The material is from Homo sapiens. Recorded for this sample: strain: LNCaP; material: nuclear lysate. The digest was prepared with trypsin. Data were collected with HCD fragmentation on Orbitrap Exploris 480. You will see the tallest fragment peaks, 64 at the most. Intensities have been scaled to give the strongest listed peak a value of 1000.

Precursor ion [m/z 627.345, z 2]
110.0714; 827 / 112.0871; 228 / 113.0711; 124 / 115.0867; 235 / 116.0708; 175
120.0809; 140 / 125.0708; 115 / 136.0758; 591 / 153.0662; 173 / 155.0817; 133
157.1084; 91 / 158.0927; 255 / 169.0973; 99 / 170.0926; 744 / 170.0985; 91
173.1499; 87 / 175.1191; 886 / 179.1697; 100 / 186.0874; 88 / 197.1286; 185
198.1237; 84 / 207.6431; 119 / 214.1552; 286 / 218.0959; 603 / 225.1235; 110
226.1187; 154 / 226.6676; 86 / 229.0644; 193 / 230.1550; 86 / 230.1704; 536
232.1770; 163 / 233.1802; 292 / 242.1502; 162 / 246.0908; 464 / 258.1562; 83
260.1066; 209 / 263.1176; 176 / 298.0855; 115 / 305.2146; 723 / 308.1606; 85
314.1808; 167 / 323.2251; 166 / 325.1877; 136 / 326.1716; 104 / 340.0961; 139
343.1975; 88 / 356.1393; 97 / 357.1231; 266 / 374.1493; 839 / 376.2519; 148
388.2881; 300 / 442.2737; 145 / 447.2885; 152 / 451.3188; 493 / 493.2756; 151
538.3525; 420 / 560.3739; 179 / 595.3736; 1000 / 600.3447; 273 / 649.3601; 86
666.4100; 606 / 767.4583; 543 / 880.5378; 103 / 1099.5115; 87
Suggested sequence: NMQLTAGSK(+304.21)
Estimated confidence: 99%
Modified residues: a TMTpro tag on K9
Theoretical neutral mass: 1252.6770 Da
Cleavages seen: 7 of 8
Source protein: Pre-mRNA-splicing factor SPF27 (BCAS2, O75934)
Location: 169-177
Organism: Homo sapiens
Precursor neutral mass: 1252.675 Da
Order not fixed by the main ion series: N1-M2
Assignments:
110.0714; 827 "unknown" / 112.0871; 228 "unknown" / 113.0711; 124 "unknown" / 115.0867; 235 "unknown" / 116.0708; 175 "unknown"
120.0809; 140 "unknown" / 125.0708; 115 "unknown" / 136.0758; 591 "unknown" / 153.0662; 173 "unknown" / 155.0817; 133 "unknown"
157.1084; 91 "unknown" / 158.0927; 255 "unknown" / 169.0973; 99 "unknown" / 170.0926; 744 "unknown" / 170.0985; 91 "unknown"
173.1499; 87 "unknown" / 175.1191; 886 "unknown" / 179.1697; 100 "unknown" / 186.0874; 88 "unknown" / 197.1286; 185 "unknown"
198.1237; 84 "unknown" / 207.6431; 119 "unknown" / 214.1552; 286 "unknown" / 218.0959; 603 "a2" / 225.1235; 110 "unknown"
226.1187; 154 "unknown" / 226.6676; 86 "unknown" / 229.0644; 193 "b2-NH3" / 230.1550; 86 "unknown" / 230.1704; 536 "unknown"
232.1770; 163 "unknown" / 233.1802; 292 "unknown" / 242.1502; 162 "unknown" / 246.0908; 464 "b2" / 258.1562; 83 "unknown"
260.1066; 209 "unknown" / 263.1176; 176 "unknown" / 298.0855; 115 "unknown" / 305.2146; 723 "intact tag" / 308.1606; 85 "unknown"
314.1808; 167 "unknown" / 323.2251; 166 "unknown" / 325.1877; 136 "int. QLT-H2O" / 326.1716; 104 "unknown" / 340.0961; 139 "unknown"
343.1975; 88 "int. QLT" / 356.1393; 97 "b3-H2O" / 357.1231; 266 "b3-NH3" / 374.1493; 839 "b3" / 376.2519; 148 "unknown"
388.2881; 300 "unknown" / 442.2737; 145 "unknown" / 447.2885; 152 "unknown" / 451.3188; 493 "y1" / 493.2756; 151 "unknown"
538.3525; 420 "y2" / 560.3739; 179 "unknown" / 595.3736; 1000 "y3" / 600.3447; 273 "unknown" / 649.3601; 86 "unknown"
666.4100; 606 "y4" / 767.4583; 543 "y5" / 880.5378; 103 "y6" / 1099.5115; 87 "unknown"